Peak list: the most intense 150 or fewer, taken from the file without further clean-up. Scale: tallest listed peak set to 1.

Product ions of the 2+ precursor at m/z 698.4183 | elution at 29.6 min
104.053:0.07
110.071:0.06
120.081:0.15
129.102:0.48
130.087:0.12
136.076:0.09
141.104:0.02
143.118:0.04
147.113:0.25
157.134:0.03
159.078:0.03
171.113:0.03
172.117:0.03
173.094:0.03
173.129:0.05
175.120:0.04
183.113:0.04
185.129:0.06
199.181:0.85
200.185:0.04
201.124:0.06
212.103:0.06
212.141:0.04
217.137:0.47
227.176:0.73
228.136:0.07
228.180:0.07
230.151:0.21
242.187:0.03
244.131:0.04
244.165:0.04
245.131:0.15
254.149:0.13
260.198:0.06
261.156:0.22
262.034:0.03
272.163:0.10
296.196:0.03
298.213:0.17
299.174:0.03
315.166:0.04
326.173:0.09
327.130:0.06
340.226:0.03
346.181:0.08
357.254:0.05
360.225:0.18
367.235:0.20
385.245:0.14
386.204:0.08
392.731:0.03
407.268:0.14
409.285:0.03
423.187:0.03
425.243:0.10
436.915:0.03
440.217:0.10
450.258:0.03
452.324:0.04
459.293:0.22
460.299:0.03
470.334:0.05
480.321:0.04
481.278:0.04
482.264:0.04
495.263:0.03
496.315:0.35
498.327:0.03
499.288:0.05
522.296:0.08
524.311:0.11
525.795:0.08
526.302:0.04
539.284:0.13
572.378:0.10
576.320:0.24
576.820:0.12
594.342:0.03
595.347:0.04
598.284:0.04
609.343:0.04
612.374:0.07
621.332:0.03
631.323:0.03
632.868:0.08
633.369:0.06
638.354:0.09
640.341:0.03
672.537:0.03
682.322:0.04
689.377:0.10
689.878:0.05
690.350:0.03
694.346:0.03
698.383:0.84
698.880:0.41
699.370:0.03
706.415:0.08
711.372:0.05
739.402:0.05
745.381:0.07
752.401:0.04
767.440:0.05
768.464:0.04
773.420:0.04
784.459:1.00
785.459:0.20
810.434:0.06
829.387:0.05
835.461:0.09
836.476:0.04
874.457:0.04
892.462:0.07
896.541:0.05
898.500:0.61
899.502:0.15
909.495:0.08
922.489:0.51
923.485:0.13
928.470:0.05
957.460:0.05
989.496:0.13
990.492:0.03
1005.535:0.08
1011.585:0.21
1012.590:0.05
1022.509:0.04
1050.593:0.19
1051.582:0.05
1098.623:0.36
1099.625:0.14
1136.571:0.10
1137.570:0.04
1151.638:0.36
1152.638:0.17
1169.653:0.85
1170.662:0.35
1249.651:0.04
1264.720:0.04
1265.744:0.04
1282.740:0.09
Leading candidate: ILASLNPDIVVNK
Assignment confidence: firm, 99%
Modifications: none; Chemical formula: C63H110N16O19; Theoretical neutral mass: 1394.8133 Da; Mass error: +6.3 ppm; Matched intensity: 60%; Cleavages seen: 11 of 12; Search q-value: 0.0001; Observed mass: 1394.822 Da
Ion assignments: y(1) = 147.113, y(2) = 261.156, y(3) = 360.225, y(4) = 459.293, y(5) = 572.378, y(7) = 784.459, y(7)(2+) = 392.731, y(8) = 898.500, y(9) = 1011.585, y(10) = 1098.623, y(11) = 1169.653, y(12) = 1282.740, b(2) = 227.176, b(3) = 298.213, b(4) = 385.245, b(5) = 498.327, b(6) = 612.374, y(1)-18 = 129.102, y(1)-17 = 130.087, y(2)-17 = 244.131, y(11)-18 = 1151.638, y(11)-18(2+) = 576.320, y(12)-18 = 1264.720, y(12)-18(2+) = 632.868, b(4)-18 = 367.235, b(5)-18 = 480.321, b(6)-17 = 595.347, a(2) = 199.181, a(5) = 470.334, int. LA-28 = 157.134, int. AS = 159.078, int. SL-28 = 173.129, int. SL-18 = 183.113, int. LA = 185.129, int. SL = 201.124, int. NP = 212.103, int. LN = 228.136, int. LAS-18 = 254.149, int. LAS = 272.163, int. SLN = 315.166, int. PDI = 326.173, int. NPD = 327.130, int. ASLN = 386.204, int. PDIV = 425.243, int. LNPD = 440.217, int. PDIVV = 524.311, int. PDIVVN = 638.354, a(2)+i = 200.185, b(2)+i = 228.180, y(4)+i = 460.299, y(11)-18(2+)+i = 576.820, y(12)-18(2+)+i = 633.369, y(7)+i = 785.459, y(8)+i = 899.502, y(9)+i = 1012.590, y(10)+i = 1099.625, y(11)-18+i = 1152.638, y(11)+i = 1170.662
Another precursor seems to contribute: MITKSEALDFLK (2+, m/z 698.38): b(2) = 245.131, y(2) = 260.198, b(3) = 346.181, y(3) = 407.268, y(4) = 522.296, b(6) = 690.350, y(6) = 706.415, y(7) = 835.461, y(8) = 922.489, b(9) = 989.496, b(10) = 1136.571, b(11) = 1249.651

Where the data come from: Organisms in this study: Nitratidesulfovibrio vulgaris str. Hildenborough and Methanococcus maripaludis S2. Sample details: treatment: monoculture; material: whole cells; medium: CCMA medium, anaerobic, 37 °C; time: stationary phase. The digestion used trypsin. Instrument: Orbitrap Exploris 480; fragmentation: HCD.